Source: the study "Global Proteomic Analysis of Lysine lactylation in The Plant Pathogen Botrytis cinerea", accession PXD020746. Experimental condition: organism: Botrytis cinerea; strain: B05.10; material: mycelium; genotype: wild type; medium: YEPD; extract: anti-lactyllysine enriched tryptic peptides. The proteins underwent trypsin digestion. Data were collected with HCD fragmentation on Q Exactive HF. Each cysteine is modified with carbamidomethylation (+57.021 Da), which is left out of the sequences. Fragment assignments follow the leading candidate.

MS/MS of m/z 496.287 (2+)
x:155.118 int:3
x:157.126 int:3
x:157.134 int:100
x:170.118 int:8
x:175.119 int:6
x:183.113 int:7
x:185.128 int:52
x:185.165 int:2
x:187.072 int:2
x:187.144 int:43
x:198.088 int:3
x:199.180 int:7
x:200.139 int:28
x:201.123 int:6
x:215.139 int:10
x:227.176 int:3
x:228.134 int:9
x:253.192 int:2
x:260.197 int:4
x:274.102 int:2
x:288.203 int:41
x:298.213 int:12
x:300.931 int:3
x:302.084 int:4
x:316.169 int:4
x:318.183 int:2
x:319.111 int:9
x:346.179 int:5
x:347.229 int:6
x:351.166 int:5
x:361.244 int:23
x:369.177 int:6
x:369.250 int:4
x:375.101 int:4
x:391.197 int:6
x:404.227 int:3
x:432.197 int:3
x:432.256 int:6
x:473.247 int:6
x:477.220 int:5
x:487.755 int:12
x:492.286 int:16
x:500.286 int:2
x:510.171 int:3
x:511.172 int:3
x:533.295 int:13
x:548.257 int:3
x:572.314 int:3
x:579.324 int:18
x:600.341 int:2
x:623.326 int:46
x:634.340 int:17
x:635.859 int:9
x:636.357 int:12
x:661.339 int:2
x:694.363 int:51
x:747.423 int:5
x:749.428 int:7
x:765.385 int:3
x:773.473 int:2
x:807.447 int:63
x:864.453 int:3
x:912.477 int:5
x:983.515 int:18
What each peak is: 361.244 -> y2 +K[hydroxyisobutyryl]K | 492.286 -> y3 +M | 623.326 -> y4 +M | 694.363 -> y5 +A | 807.447 -> y6 +L | 404.227 -> y6++ | 185.128 -> b2 +AI | 298.213 -> b3 +L | 369.250 -> b4 +A | 500.286 -> b5 +M | 157.134 -> a2 | 199.180 -> internal IL-CO | 227.176 -> internal IL | 316.169 -> internal LAM | 318.183 -> internal MK[hydroxyisobutyryl]-CO | 346.179 -> internal MK[hydroxyisobutyryl] | 477.220 -> internal MMK[hydroxyisobutyryl] | 548.257 -> internal AMMK[hydroxyisobutyryl]
ID: AILAMMK[hydroxyisobutyryl]K (0.80) or AILAMMKK[hydroxyisobutyryl] (0.10)
Too few site-determining ions to place the modification firmly.
Measured neutral mass: 990.559 Da